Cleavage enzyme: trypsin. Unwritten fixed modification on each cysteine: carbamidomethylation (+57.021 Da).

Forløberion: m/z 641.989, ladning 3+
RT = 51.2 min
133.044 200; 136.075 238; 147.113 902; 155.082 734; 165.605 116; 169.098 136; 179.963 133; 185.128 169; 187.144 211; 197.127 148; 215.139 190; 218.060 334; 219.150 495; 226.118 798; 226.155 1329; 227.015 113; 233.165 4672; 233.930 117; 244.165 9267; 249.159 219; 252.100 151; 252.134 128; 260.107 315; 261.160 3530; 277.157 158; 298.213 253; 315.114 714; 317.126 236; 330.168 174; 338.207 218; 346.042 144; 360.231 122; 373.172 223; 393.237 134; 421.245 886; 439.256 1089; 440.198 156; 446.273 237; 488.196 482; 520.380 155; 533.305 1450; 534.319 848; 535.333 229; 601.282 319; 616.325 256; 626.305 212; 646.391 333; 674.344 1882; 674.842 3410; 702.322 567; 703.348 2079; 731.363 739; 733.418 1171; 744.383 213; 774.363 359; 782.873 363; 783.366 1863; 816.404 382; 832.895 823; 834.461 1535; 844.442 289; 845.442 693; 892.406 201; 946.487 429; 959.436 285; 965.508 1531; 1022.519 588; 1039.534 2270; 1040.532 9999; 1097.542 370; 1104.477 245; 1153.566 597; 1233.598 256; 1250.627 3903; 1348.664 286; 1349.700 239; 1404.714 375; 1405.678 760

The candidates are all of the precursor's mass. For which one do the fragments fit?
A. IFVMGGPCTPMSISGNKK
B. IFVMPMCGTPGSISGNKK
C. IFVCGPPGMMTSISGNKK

C; IFVCGPPGMMTSISGNKK.

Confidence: almost certain
What each peak is:
133.044: immonium C(cam)
147.113: y1+
233.165: a2+
252.134: internal GPP
261.160: b2+
315.114: internal CGP
317.126: internal VCG
360.231: b3+
446.273: y4+
533.305: y5+
646.391: y6+
674.344: b6+
733.418: y7+
774.363: y15-NH3++
782.873: y15++
834.461: y8+
959.436: b9+
965.508: y9+
1153.566: y11+
1233.598: y12-NH3+
1250.627: y12+
1404.714: y14+